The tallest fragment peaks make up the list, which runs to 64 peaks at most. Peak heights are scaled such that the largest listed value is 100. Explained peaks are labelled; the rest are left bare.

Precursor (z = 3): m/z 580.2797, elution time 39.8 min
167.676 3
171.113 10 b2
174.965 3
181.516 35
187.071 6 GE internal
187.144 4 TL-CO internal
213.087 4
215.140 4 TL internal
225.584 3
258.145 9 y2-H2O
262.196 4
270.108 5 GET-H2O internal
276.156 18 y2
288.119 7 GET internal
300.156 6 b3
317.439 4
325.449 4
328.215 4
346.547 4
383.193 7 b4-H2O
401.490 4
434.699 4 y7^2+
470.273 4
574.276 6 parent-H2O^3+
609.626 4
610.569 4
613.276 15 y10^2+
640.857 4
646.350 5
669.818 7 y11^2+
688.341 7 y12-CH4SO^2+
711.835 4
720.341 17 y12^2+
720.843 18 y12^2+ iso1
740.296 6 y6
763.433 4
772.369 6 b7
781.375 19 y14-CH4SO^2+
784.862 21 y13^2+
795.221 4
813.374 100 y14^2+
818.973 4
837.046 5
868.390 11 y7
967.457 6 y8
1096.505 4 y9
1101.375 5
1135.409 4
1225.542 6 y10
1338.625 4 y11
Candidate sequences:
- IGETLEEVKAM[Oxidation]MDEK (medium)
- IGETLEEVKAMM[Oxidation]DEK (very low)
Protein's organism: Chlamydomonas reinhardtii | Precursor neutral mass: 1737.817 Da

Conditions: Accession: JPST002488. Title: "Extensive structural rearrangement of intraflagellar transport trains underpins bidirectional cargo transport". Derived from Chlamydomonas reinhardtii. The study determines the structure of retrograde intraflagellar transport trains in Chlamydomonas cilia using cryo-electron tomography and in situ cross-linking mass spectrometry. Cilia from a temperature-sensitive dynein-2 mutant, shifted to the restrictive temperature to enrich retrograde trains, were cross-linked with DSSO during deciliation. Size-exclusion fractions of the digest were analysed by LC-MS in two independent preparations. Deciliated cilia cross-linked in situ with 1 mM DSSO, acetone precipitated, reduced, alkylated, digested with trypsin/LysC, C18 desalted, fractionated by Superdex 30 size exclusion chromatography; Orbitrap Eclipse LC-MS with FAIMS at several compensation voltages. Enzyme: trypsin. The instrument used was Orbitrap Eclipse.